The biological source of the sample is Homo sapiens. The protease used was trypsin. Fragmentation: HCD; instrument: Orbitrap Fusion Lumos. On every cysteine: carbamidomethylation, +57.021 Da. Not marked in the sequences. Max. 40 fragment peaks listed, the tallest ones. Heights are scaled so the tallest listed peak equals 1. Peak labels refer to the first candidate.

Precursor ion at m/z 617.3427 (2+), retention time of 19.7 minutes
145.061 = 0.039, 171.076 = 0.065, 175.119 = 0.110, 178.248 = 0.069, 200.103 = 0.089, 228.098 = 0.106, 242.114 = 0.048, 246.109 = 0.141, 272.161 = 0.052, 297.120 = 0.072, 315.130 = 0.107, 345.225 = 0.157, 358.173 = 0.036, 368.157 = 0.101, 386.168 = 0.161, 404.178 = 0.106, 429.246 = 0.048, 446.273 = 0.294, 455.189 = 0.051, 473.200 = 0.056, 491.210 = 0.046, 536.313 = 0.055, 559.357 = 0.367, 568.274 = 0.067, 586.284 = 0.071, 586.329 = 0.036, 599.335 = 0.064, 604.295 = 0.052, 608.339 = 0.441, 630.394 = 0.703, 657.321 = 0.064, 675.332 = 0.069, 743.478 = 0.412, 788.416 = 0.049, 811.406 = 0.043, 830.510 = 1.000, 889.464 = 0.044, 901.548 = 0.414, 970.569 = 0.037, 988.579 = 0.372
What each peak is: none made
Putative IDs: none found
Neutral mass: 1232.671 Da